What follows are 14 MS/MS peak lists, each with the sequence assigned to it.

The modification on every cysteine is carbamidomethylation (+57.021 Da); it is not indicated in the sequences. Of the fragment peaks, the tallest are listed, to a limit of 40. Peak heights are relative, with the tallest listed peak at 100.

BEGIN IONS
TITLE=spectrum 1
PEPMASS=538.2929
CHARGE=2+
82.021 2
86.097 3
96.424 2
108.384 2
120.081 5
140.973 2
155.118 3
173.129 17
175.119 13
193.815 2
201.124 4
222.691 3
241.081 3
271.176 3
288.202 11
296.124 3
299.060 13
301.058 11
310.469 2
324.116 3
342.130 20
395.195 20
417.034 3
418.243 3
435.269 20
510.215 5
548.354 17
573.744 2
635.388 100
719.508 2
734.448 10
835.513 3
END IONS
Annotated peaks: 175.119 [y1], 288.202 [y2], 435.269 [y3], 548.354 [y4], 635.388 [y5], 734.448 [y6], 835.513 [y7], 241.081 [b2], 342.130 [b3], 271.176 [y2-NH3], 418.243 [y3-NH3], 324.116 [b3-H2O], 510.215 [b5-H2O], 173.129 [int TV-CO], 201.124 [int TV], 86.097 [imm L/I], 120.081 [imm F]
Interpretation: [Gln->pyro-Glu]-QETVSLFLR
Confidence in the match: 99%
Mass error: +0.3 ppm
Order not fixed by the main ion series: Q1-E2

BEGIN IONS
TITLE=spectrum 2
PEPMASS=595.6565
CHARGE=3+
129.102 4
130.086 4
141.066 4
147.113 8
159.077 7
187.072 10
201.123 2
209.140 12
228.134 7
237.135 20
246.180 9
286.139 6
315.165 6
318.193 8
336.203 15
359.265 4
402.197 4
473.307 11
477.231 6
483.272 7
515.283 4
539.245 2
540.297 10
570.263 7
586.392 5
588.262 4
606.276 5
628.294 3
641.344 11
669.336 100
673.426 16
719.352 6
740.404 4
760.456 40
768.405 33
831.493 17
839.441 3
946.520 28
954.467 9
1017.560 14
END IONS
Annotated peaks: 147.113 [y1], 246.180 [y2], 359.265 [y3], 473.307 [y4], 586.392 [y5], 673.426 [y6], 760.456 [y7], 831.493 [y8], 946.520 [y9], 1017.560 [y10], 237.135 [b2], 336.203 [b3], 483.272 [b4], 540.297 [b5], 669.336 [b6], 768.405 [b7], 839.441 [b8], 954.467 [b9], 129.102 [y1-H2O], 130.086 [y1-NH3], 318.193 [b3-H2O], 209.140 [a2], 641.344 [a6], 740.404 [a7], 141.066 [int AS-H2O], 159.077 [int AS], 187.072 [int GE], 201.123 [int SL], 228.134 [int LN], 286.139 [int GEV], 315.165 [int SLN], 402.197 [int SSLN]
Interpretation: HVVFGEVADASSLNIVK
Confidence in the match: 99%
Mass error: +0.5 ppm
Source protein: Peptidyl-prolyl cis-trans isomerase (BJF96_g9547, A0A2J8BQY5)
Protein positions: 140-156
Organism: Verticillium dahliae
Order not fixed by the main ion series: H1-V2

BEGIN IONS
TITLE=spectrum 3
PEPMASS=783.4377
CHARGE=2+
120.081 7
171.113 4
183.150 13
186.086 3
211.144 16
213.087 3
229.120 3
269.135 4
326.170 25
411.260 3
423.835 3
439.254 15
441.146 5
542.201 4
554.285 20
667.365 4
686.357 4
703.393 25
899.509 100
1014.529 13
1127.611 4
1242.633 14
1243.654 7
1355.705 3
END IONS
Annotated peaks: 703.393 [y6], 899.509 [y8], 1014.529 [y9], 1127.611 [y10], 1242.633 [y11], 1355.705 [y12], 211.144 [b2], 439.254 [b4], 667.365 [b6], 686.357 [y6-NH3], 183.150 [a2], 411.260 [a4], 213.087 [int DP], 326.170 [int PID], 120.081 [imm F]
Interpretation: IPIDLDPVPGFNLR
Confidence in the match: 90%
Mass error: -0.3 ppm
Order not fixed by the main ion series: I1-P2, P7-V8, P9-R14

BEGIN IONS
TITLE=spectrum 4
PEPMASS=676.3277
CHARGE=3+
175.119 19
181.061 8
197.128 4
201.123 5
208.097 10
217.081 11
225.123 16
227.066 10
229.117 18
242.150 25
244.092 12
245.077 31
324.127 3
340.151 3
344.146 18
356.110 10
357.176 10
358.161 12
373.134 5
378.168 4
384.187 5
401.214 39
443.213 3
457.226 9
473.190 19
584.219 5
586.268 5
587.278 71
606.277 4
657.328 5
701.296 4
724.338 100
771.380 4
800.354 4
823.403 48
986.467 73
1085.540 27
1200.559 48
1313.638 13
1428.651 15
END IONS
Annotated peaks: 175.119 [y1], 401.214 [y3], 587.278 [y5], 724.338 [y6], 823.403 [y7], 986.467 [y8], 1085.540 [y9], 1200.559 [y10], 1313.638 [y11], 657.328 [y11 2+], 771.380 [y13 2+], 242.150 [b2], 357.176 [b3], 384.187 [y3-NH3], 225.123 [b2-NH3], 340.151 [b3-NH3], 201.123 [int LD-CO], 217.081 [int DE-CO], 227.066 [int DE-H2O], 229.117 [int LD], 244.092 [int QD], 245.077 [int DE], 324.127 [int HGE], 344.146 [int DLD], 358.161 [int DEL], 373.134 [int QDE], 378.168 [int DVY], 443.213 [int DLDV], 457.226 [int LDLD], 473.190 [int DELD]
Interpretation: IQDELDLDVYVHGEPER
Confidence in the match: 99%
Mass error: -1.5 ppm
Source protein: 5-methyltetrahydropteroyltriglutamate--homocysteine S-methyltransferase (BJF96_g7492, A0A2J8FR33)
Protein positions: 479-495
Organism: Verticillium dahliae
Order not fixed by the main ion series: I1-Q2, L5-D6, G13-E14, P15-E16

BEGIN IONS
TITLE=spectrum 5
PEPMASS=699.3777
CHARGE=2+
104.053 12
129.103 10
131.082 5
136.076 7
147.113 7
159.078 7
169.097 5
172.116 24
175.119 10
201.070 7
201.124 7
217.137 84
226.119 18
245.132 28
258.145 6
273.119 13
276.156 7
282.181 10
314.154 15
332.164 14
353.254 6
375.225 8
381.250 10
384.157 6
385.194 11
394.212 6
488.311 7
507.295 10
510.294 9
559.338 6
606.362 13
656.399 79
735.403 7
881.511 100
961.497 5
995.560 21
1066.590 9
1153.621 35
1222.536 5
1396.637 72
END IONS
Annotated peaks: 147.113 [y1], 276.156 [y2], 375.225 [y3], 488.311 [y4], 656.399 [y6], 881.511 [y8], 995.560 [y9], 1066.590 [y10], 1153.621 [y11], 245.132 [b2], 332.164 [b3], 129.103 [y1-H2O], 258.145 [y2-H2O], 314.154 [b3-H2O], 385.194 [b4-H2O], 217.137 [a2], 131.082 [int SA-CO], 159.078 [int SA], 169.097 [int PA], 201.124 [int IS], 226.119 [int PQ], 273.119 [int SAN], 282.181 [int PAL], 381.250 [int PALV], 394.212 [int PQPA], 507.295 [int PQPAL], 510.294 [int PALVE], 606.362 [int PQPALV], 104.053 [imm M]
Interpretation: MISANPQPALVEK
Confidence in the match: 99%
Mass error: +1.7 ppm
Order not fixed by the main ion series: M1-I2, P6-Q7, P8-A9

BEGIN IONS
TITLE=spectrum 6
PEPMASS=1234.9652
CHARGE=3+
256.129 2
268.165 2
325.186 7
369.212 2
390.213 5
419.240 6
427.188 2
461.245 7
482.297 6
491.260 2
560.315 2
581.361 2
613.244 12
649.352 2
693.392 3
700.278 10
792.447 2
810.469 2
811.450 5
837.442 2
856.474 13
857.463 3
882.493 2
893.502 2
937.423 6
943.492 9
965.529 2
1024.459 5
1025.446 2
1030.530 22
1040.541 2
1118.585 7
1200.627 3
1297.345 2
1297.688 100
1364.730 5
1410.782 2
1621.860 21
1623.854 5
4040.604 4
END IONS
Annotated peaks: 390.213 [y3], 461.245 [y4], 560.315 [y5], 856.474 [y8], 943.492 [y9], 1030.530 [y10], 1200.627 [y12], 1297.688 [y13], 649.352 [y13 2+], 1410.782 [y14], 1621.860 [y16], 811.450 [y16 2+], 810.469 [b9], 693.392 [b8-H2O], 792.447 [b9-H2O], 893.502 [b10-H2O], 1364.730 [b15-H2O], 256.129 [int SAP], 268.165 [int LPG], 325.186 [int PNL], 369.212 [int PGTL], 482.297 [int PGTLI], 581.361 [int PGTLIV], 613.244 [int PAEEAD]
Interpretation: ASAPGTLIVTEATGISPAEEADPNLPGISSPAQVAGWK
Confidence in the match: 90%
Mass error: -1.4 ppm
Order not fixed by the main ion series: A1-V9, T10-D22, P23-N24, G27-I28, P31-Q33, G36-K38

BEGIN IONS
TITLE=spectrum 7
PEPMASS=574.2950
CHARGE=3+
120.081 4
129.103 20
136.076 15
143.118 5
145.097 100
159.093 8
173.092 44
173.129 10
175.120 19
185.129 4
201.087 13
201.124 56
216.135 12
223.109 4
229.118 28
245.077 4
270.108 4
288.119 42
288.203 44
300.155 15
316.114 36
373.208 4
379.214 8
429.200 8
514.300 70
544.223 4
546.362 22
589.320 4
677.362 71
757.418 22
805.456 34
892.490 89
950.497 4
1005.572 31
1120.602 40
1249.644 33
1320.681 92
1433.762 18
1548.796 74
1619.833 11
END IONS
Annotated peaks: 175.120 [y1], 288.203 [y2], 514.300 [y4], 677.362 [y5], 805.456 [y6], 892.490 [y7], 1005.572 [y8], 1120.602 [y9], 1249.644 [y10], 1320.681 [y11], 1433.762 [y12], 1548.796 [y13], 1619.833 [y14], 173.092 [b2], 288.119 [b3], 270.108 [b3-H2O], 145.097 [a2], 173.129 [int LS-CO], 185.129 [int IA], 201.087 [int AE], 201.124 [int LS], 216.135 [int SK], 229.118 [int DI], 245.077 [int ED], 300.155 [int ADI], 316.114 [int AED], 429.200 [int DIAE], 136.076 [imm Y]
Interpretation: TADIAEDLSKYPELR
Confidence in the match: 99%
Mass error: -2.8 ppm
Source protein: BSD domain-containing protein (BJF96_g2911, A0A2J8DRT7)
Protein positions: 257-271
Organism: Verticillium dahliae
Order not fixed by the main ion series: P12-E13

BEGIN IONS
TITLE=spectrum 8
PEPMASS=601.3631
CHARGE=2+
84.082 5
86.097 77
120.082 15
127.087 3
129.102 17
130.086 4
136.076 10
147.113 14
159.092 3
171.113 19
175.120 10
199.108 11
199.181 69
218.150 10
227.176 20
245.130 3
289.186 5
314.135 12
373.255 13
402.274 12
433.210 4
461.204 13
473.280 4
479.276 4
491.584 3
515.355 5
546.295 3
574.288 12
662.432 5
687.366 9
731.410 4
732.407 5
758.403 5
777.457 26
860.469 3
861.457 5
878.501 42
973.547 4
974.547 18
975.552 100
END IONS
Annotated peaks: 147.113 [y1], 218.150 [y2], 289.186 [y3], 402.274 [y4], 515.355 [y5], 662.432 [y6], 777.457 [y7], 878.501 [y8], 975.552 [y9], 227.176 [b2], 687.366 [b6], 129.102 [y1-H2O], 130.086 [y1-NH3], 861.457 [y8-NH3], 479.276 [y9-H2O 2+], 199.181 [a2], 171.113 [int PT-CO], 199.108 [int PT], 314.135 [int PTD], 461.204 [int PTDF], 574.288 [int PTDFI], 84.082 [imm K-NH3], 86.097 [imm L/I], 120.082 [imm F]
Interpretation: LIPTDFILAAK
Confidence in the match: 99%
Mass error: -0.1 ppm
Order not fixed by the main ion series: none

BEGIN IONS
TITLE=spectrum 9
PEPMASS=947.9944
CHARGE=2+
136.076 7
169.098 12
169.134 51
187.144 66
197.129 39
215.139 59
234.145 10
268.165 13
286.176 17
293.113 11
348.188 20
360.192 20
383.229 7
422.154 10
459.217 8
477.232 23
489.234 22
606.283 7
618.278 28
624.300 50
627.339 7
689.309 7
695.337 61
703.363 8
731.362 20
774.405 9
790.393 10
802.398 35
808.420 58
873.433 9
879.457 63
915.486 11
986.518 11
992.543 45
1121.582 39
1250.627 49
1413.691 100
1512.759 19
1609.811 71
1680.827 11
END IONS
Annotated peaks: 234.145 [y2], 348.188 [y3], 477.232 [y4], 624.300 [y5], 695.337 [y6], 808.420 [y7], 879.457 [y8], 992.543 [y9], 1121.582 [y10], 1250.627 [y11], 1413.691 [y12], 1512.759 [y13], 1609.811 [y14], 215.139 [b2], 286.176 [b3], 383.229 [b4], 774.405 [b7], 459.217 [y4-H2O], 606.283 [y5-H2O], 197.129 [b2-H2O], 268.165 [b3-H2O], 187.144 [a2], 169.098 [int AP], 293.113 [int YE], 360.192 [int PVY], 422.154 [int YEE], 489.234 [int PVYE], 618.278 [int PVYEE], 731.362 [int PVYEEL], 136.076 [imm Y]
Interpretation: TLAPVYEELALAFENSK
Confidence in the match: 99%
Mass error: +1.0 ppm
Order not fixed by the main ion series: T1-L2, S16-K17

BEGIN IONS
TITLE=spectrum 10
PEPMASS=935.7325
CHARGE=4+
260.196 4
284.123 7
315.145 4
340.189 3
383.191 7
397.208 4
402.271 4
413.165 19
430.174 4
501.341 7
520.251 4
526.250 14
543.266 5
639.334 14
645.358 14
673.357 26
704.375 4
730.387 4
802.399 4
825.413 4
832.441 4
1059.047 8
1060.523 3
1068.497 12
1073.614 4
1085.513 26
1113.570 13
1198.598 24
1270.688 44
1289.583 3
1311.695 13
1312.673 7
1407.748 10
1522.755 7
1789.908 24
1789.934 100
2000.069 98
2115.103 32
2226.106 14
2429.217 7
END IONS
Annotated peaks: 260.196 [y2], 402.271 [y4], 501.341 [y5], 832.441 [y8], 1270.688 [y12], 1407.748 [y13], 704.375 [y13 2+], 1789.934 [y17], 2000.069 [y19], 2115.103 [y20], 2429.217 [y22], 673.357 [b6], 1085.513 [b10], 1198.598 [b11], 1311.695 [b12], 1113.570 [y21-NH3 2+], 645.358 [a6], 284.123 [int GPE], 315.145 [int WQ], 340.189 [int PEI], 383.191 [int PAVD], 397.208 [int LGPE], 413.165 [int PAED], 430.174 [int WQD], 520.251 [int PAVDH], 526.250 [int PAEDL], 639.334 [int PAEDLL]
Interpretation: YLGPEIPAEDLLWQDPIPAVDHPLIDESDVAALK
Confidence in the match: 90%
Mass error: -0.6 ppm
Source protein: Catalase-peroxidase (katG, A0A2J8CR15)
Protein positions: 437-470
Organism: Verticillium dahliae
Order not fixed by the main ion series: Y1-I6, P7-D10, W13-Q14, P16-I17, P18-D21, P23-D26, E27-D29, L33-K34

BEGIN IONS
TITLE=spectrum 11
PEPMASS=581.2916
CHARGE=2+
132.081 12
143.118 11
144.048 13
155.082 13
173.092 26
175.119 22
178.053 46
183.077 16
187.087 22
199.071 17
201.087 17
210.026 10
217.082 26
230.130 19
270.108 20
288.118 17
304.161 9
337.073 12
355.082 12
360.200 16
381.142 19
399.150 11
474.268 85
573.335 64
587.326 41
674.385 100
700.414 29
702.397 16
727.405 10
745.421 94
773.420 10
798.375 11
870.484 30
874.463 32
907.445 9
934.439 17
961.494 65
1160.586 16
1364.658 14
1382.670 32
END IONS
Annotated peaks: 175.119 [y1], 304.161 [y2], 474.268 [y4], 573.335 [y5], 674.385 [y6], 745.421 [y7], 874.463 [y8], 961.494 [y9], 201.087 [b2], 288.118 [b3], 727.405 [y7-H2O], 183.077 [b2-H2O], 270.108 [b3-H2O], 399.150 [b4-H2O], 173.092 [a2], 199.071 [int SE-H2O], 217.082 [int SE]
Interpretation: EASEATVGLER
Confidence in the match: 99%
Mass error: +1.1 ppm
Order not fixed by the main ion series: E1-A2, G8-L9

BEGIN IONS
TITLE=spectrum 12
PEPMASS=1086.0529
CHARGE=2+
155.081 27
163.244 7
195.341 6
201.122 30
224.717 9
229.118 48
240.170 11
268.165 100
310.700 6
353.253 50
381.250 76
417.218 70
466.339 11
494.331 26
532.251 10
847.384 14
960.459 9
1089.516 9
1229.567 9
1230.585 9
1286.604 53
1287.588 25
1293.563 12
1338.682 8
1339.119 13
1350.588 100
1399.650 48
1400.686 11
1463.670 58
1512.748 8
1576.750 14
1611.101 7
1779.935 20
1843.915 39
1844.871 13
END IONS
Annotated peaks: 417.218 [y4], 532.251 [y5], 847.384 [y8], 960.459 [y9], 1089.516 [y10], 1293.563 [y12], 1350.588 [y13], 1463.670 [y14], 1576.750 [y15], 1843.915 [y18], 229.118 [b2], 1229.567 [y12-CH4SO], 1512.748 [y15-CH4SO], 201.122 [a2], 155.081 [int PG], 268.165 [int PGL], 381.250 [int PGLI], 494.331 [int PGLII]
Interpretation: EVVPGLIIGGM[Oxidation]ELSEVDGANR
Confidence in the match: 99%
Mass error: -1.3 ppm
Source protein: Thiamine thiazole synthase (thi4, U6EAH4)
Protein positions: 266-286
Organism: Verticillium dahliae
Order not fixed by the main ion series: E1-V2, P4-L6, G10-M11, S14-V16, G18-R21

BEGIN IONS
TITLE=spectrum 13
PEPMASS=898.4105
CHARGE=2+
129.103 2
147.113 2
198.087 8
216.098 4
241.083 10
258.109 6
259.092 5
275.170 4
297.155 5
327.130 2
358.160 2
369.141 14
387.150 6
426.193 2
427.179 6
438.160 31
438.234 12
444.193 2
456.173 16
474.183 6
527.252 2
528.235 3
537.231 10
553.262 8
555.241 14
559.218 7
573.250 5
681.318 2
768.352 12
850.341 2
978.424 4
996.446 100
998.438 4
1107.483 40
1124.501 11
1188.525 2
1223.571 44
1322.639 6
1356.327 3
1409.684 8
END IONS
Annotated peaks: 147.113 [y1], 275.170 [y3], 438.234 [y4], 553.262 [y5], 681.318 [y6], 768.352 [y7], 996.446 [y9], 1124.501 [y10], 1223.571 [y11], 1322.639 [y12], 1409.684 [y13], 259.092 [b2], 387.150 [b3], 474.183 [b4], 573.250 [b5], 129.103 [y1-H2O], 1107.483 [y10-NH3], 241.083 [b2-H2O], 369.141 [b3-H2O], 456.173 [b4-H2O], 555.241 [b5-H2O], 198.087 [int QS-H2O], 216.098 [int QS], 258.109 [int EQ], 444.193 [int QPMS], 559.218 [int PMSQD]
Interpretation: EEQSVVQPMSQDYGAK
Confidence in the match: 99%
Mass error: -1.7 ppm
Source protein: 40S ribosomal protein S3 (BJF96_g4548, A0A2J8CNG2)
Protein positions: 218-233
Organism: Verticillium dahliae
Order not fixed by the main ion series: P8-M9, G14-A15

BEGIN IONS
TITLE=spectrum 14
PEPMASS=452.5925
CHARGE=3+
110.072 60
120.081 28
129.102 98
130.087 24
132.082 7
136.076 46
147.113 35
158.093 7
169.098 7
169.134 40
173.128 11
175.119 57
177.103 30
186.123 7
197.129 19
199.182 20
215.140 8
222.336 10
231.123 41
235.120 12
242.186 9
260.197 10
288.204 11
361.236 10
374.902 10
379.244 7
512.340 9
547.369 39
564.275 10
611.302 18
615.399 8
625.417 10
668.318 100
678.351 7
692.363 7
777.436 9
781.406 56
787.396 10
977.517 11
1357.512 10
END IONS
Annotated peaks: 175.119 [y1], 288.204 [y2], 611.302 [y4], 668.318 [y5], 781.406 [y6], 977.517 [y8], 242.186 [b2], 379.244 [b3], 158.093 [y1-NH3], 361.236 [b3-H2O], 169.134 [int PV-CO], 197.129 [int PV], 235.120 [int HP], 110.072 [imm H], 136.076 [imm Y]
Interpretation: LKHPVLGCYLR
Confidence in the match: 99%
Mass error: +1.0 ppm
Source protein: Dolichyl-phosphate-mannose--protein mannosyltransferase (BJF96_g5036, A0A2J8CJQ8)
Protein positions: 477-487
Organism: Verticillium dahliae
Order not fixed by the main ion series: L1-K2, P4-V5, C8-Y9

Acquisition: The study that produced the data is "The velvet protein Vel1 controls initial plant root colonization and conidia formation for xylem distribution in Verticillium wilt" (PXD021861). The sample comes from Verticillium dahliae JR2. The digesting enzyme was trypsin. Measurements were performed with Q Exactive HF as the instrument. Note that fragments of known charge are reported as if singly charged.